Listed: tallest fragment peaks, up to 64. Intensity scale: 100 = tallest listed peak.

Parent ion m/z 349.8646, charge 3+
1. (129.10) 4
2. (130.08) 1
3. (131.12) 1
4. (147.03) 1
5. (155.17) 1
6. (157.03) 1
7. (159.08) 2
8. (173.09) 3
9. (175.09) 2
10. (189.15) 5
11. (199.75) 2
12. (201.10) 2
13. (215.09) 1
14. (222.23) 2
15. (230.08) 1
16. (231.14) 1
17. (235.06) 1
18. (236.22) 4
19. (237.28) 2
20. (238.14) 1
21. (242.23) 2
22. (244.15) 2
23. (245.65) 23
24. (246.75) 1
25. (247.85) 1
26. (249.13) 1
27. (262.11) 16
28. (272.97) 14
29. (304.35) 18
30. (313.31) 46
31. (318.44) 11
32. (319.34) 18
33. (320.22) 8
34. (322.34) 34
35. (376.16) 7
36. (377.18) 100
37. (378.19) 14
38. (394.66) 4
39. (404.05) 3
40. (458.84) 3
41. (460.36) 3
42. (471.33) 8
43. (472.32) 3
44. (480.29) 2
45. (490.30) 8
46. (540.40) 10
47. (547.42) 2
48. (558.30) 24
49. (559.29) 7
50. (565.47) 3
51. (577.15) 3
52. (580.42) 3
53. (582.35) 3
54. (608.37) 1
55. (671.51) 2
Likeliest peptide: KLKTSNDNK 99%
Error: -0.0 ppm | Intensity explained: 24% | Cleavages seen: 5 of 8 | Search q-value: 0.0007 | Organism: Arabidopsis thaliana | Precursor neutral mass: 1046.572 Da | Stretches of unproven order: K3-T4, D7-K9
Marked peaks: 129.10 y1-H2O | 236.22 b4^2+ | 242.23 b2 | 245.65 y4^2+ | 376.16 y3 | 460.36 y8^2+ | 471.33 b4 | 472.32 b4 isotope | 490.30 y4 | 540.40 b5-H2O | 558.30 b5 | 559.29 b5 isotope | 577.15 y5

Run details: The specimen is from Arabidopsis thaliana. Protease used: trypsin. Analysis was carried out on LTQ Orbitrap Velos. MS2 resolution: low (0.5 m/z tolerance).